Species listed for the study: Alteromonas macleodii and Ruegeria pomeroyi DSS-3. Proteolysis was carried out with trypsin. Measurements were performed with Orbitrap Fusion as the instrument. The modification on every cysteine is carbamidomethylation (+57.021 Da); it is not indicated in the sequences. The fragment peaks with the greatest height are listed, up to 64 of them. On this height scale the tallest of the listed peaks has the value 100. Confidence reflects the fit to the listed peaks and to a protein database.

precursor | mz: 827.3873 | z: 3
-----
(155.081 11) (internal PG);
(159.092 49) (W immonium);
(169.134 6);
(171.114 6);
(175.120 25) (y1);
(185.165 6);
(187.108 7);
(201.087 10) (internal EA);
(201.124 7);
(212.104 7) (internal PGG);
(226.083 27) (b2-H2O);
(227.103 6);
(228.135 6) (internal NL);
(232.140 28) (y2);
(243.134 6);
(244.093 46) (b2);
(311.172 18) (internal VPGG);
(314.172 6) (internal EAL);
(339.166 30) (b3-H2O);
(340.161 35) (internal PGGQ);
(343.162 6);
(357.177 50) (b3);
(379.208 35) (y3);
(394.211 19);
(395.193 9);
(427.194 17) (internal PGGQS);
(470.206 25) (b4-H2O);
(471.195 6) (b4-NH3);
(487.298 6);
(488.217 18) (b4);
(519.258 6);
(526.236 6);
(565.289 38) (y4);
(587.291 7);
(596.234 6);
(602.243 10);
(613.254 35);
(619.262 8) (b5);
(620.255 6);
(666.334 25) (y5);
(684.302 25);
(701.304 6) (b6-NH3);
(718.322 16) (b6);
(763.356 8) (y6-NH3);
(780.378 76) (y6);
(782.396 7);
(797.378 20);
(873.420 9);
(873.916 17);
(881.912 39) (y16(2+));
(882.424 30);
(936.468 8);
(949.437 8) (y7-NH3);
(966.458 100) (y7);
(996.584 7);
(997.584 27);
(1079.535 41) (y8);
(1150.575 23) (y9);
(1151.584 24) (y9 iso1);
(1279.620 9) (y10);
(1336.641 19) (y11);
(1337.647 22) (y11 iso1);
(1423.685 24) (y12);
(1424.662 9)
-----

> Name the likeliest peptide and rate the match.
ENLMMVPGGQSGEALWNTWFGR - very strong, 99%